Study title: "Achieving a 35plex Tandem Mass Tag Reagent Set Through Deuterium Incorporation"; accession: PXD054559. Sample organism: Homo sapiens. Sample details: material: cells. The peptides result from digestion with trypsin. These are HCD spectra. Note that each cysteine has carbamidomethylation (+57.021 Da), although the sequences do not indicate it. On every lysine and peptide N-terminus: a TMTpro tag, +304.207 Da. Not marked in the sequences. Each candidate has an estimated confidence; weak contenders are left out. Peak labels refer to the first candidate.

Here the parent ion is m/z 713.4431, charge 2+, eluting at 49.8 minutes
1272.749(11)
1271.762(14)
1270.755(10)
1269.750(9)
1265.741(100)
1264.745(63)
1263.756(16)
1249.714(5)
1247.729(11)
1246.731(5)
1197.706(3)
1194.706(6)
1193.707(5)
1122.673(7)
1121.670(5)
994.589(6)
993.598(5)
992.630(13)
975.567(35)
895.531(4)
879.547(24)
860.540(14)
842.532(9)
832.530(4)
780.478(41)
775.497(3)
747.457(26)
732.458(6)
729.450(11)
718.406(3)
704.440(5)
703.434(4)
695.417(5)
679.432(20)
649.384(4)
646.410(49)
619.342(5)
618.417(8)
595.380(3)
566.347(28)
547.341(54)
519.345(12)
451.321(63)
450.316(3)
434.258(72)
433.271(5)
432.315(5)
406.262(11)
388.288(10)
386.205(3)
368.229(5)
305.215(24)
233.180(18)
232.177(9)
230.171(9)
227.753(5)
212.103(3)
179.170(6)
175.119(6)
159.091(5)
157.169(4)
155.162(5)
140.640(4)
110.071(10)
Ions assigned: {"y1 +K": 451.321, "y2 +D": 566.347, "y3 +L": 679.432, "y4 +T": 780.478, "y5 +V": 879.547, "y6 +I": 992.630, "b1 +E": 434.258, "b2 +I": 547.341, "b3 +V": 646.410, "b4 +T": 747.457, "b5 +L": 860.540, "b6 +D": 975.567, "b4-18": 729.450, "b5-18": 842.532, "a1": 406.262, "a2": 519.345, "a3": 618.417, "precursor-18^2": 704.440, "intact tag": 305.215}
Proposed peptide: EIVTLDK - confident
Theoretical neutral mass: 1424.8736 Da
Precursor mass error: -1.4 ppm
Share of listed intensity explained: 54%
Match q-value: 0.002
Residues the ladder does not order: none